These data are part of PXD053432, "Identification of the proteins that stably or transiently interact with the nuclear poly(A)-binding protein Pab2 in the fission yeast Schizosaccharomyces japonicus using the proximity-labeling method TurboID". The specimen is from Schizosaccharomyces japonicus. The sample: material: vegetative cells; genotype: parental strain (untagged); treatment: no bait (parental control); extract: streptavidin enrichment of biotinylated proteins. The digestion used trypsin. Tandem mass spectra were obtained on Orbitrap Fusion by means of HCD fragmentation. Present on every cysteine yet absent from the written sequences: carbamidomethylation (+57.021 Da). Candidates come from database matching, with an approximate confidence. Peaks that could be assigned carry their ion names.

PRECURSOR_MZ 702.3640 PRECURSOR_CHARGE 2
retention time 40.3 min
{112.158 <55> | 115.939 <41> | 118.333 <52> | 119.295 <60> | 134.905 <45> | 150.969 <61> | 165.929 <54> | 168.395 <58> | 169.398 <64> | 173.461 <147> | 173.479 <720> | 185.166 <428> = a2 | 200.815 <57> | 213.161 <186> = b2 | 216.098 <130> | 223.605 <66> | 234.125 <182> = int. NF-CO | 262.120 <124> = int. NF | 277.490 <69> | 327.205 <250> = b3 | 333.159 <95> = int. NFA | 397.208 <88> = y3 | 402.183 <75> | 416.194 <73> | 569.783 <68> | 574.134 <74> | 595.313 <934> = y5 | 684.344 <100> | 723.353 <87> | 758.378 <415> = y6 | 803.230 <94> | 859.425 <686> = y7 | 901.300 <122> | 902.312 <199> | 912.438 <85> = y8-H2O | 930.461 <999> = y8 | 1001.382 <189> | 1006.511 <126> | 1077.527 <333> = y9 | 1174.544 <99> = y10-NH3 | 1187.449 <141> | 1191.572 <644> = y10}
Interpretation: LVNFATYPTYSK
Confidence in the match: almost certain, 99%
PTMs: none
Calculated monoisotopic mass: 1402.7133 Da
Precursor error: +0.1 ppm
Intensity explained: 65%
Bonds covered: 7 of 11
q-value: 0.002
Taxon: Schizosaccharomyces japonicus
Measured neutral mass: 1402.713 Da
Residues the ladder does not order: L1-V2, P8-T9, Y10-K12